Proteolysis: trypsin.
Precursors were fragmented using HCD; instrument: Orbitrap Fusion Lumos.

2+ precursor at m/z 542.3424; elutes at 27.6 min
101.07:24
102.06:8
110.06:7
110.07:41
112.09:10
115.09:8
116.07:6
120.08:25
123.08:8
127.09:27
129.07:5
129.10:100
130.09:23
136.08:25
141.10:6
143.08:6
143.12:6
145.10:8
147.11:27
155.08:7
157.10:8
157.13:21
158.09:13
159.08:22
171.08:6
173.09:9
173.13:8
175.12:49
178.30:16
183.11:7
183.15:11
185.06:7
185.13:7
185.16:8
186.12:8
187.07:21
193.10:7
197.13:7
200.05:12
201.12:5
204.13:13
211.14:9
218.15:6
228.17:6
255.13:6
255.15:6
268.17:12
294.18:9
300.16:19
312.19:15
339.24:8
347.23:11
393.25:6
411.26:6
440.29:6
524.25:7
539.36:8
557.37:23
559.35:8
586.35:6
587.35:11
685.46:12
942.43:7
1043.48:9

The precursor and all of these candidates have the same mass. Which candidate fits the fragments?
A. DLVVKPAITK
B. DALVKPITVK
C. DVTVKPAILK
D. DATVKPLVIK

B = DALVKPITVK.

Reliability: 99%
Identified fragments: 147.11: y1 | 347.23: y3 | 557.37: y5 | 685.46: y6 | 187.07: b2 | 300.16: b3 | 129.10: y1-H2O | 130.09: y1-NH3 | 228.17: y2-H2O | 539.36: y5-H2O | 159.08: a2